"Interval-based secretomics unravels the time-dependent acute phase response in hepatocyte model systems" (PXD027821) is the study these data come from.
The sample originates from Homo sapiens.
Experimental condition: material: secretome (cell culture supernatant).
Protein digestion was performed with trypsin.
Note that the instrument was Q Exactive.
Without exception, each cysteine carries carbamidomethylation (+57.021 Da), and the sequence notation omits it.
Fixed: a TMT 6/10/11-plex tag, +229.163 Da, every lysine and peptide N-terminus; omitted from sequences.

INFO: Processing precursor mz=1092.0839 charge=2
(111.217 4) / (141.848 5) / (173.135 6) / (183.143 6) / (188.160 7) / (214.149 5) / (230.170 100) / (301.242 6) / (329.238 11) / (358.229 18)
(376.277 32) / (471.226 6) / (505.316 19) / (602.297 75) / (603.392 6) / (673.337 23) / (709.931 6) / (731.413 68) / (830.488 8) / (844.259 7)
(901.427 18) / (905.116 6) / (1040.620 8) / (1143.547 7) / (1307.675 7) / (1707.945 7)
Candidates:
#1 QEDAPMIEPLVPEEK: near certain, 99%
Mods: only the fixed ones
Molecular formula: C91[13C]8H161N19[15N]2O31S
Calculated monoisotopic mass: 2182.1597 Da
Precursor mass error: -3.0 ppm
Cleavages seen: 9 of 14
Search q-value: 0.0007
Precursor neutral mass: 2182.153 Da
Residues whose order the peaks leave open: E2-D3, P5-M6, I7-E8, P9-L10, P12-E13
Fragment annotation: 376.277: y1; 505.316: y2; 731.413: y4; 830.488: y5; 1040.620: y7; 358.229: b1; 602.297: b3; 673.337: b4; 901.427: b6; 1143.547: b8; 471.226: int(PMIE); 230.170: intact tag